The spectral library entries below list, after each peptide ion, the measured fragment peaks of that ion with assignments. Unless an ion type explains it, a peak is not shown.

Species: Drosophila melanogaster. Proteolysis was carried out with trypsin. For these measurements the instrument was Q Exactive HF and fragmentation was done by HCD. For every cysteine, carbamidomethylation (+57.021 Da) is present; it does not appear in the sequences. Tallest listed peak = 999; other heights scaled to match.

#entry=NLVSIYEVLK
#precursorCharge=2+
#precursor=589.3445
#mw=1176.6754
m/z|Rel. Int.|ion
84.045|46|imm E-H2O
84.081|75|imm K-NH3
86.097|536|imm L/I
87.056|18|a1
102.055|18|imm E
129.103|110|y1-H2O
130.086|74|y1-NH3
136.076|146|imm Y
147.113|138|y1
173.128|36|internal-SI-CO
183.113|171|internal-SI-H2O
200.139|999|a2
201.123|45|internal-SI
228.134|331|b2
229.116|17|internal-EV
260.197|103|y2
265.118|22|internal-YE-CO
293.113|119|internal-YE
309.193|19|b3-H2O
310.176|49|b3-NH3
327.202|155|b3
359.266|83|y3
364.186|40|internal-SIY
392.181|90|internal-YEV
406.197|43|internal-IYE
488.309|44|y4
493.229|96|internal-SIYE
505.262|20|internal-IYEV
651.375|113|y5
764.453|49|y6
851.488|313|y7
950.558|242|y8
Confidence: secure, 99%